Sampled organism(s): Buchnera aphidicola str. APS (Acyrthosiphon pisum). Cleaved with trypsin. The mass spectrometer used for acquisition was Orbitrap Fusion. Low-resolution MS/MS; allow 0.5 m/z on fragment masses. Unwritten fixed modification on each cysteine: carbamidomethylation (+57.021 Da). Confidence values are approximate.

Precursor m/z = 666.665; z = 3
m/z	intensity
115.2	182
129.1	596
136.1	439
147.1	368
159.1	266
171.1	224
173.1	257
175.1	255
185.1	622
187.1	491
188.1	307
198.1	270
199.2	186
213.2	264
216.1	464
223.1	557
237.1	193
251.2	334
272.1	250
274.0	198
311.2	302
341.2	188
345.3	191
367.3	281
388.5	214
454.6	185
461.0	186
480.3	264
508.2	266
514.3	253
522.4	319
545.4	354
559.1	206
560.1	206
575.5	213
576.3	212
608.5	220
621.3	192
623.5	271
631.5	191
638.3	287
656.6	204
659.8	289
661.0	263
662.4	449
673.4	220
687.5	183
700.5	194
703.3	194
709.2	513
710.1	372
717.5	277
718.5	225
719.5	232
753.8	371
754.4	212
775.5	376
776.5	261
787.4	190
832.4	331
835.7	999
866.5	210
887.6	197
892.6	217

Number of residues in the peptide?
Length: 18 residues.

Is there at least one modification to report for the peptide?
No, none to report.

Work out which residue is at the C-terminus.
That is lysine (K).

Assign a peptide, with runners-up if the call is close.
1. NTIYTSSLDHDTAVIGYK: 0.99

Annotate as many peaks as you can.
835.7 = y15^2+, 129.1 = y1-18, 216.1 = b2, 136.1 = immonium Y, 753.8 = y14^2+, 147.1 = y1, 659.8 = y12^2+, 367.3 = y3, 198.1 = b2-18, 480.3 = y4, 866.5 = y8, 703.3 = y13^2+

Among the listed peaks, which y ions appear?
y1, y3, y4, y8, y12, y13, y14 and y15.

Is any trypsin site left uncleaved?
No missed cleavages.

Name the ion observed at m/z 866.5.
Peak at m/z 866.5, assigned y8: the last 8 residues (DTAVIGYK), charge 1+.